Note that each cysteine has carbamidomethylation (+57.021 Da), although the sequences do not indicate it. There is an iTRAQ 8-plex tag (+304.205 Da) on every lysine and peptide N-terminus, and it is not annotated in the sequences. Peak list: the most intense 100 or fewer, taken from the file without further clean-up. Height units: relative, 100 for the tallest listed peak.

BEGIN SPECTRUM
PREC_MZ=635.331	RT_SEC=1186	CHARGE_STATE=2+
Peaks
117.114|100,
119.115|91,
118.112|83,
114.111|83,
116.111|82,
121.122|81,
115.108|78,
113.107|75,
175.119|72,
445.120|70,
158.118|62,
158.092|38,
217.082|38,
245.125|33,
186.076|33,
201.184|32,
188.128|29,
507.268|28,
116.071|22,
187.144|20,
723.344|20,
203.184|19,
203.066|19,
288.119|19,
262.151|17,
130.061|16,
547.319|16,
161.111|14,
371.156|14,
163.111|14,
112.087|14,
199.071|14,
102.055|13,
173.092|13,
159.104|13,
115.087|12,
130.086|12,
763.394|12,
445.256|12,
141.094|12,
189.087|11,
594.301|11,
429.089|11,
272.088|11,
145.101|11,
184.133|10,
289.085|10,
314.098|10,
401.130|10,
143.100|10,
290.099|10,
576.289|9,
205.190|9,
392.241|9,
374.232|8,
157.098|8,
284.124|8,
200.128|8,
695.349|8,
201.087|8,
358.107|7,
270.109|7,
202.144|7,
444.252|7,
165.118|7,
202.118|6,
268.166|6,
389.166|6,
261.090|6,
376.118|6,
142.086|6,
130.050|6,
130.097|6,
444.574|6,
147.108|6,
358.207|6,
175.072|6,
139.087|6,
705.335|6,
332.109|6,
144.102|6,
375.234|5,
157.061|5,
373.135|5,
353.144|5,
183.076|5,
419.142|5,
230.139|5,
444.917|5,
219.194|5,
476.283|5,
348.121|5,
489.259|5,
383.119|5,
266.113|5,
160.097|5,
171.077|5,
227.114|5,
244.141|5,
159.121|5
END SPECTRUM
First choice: SDSEATISR
Assignment confidence: 99%
Intensity explained: 56%
Bonds covered: 7 of 8
Measured neutral mass: 1268.647 Da
Peak assignments:
ion	m/z
Imm-E	102.055
Imm-R-NH3	112.087
tag reporter	113.107
tag reporter	114.111
tag reporter	115.108
tag reporter	116.111
tag reporter	117.114
tag reporter	118.112
tag reporter	119.115
tag reporter	121.122
y1-NH3	158.092
y1	175.119
y2-H2O	244.141
y2-NH3	245.125
y2	262.151
internal-SEA-H2O	270.109
internal-SEA	288.119
internal-DSE-H2O	314.098
internal-DSE	332.109
y3-NH3	358.207
internal-SEAT	389.166
b1	392.241
y4	476.283
b2-H2O	489.259
b2	507.268
y5	547.319
b3-H2O	576.289
b3	594.301
a4	695.349
b4-H2O	705.335
b4	723.344
y7	763.394

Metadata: Species of origin: Rattus rattus. Sample details: material: INS-1E insulinoma cells; strain: INS-1E. Cleavage enzyme: trypsin. Run on LTQ Orbitrap Velos, fragmented with HCD.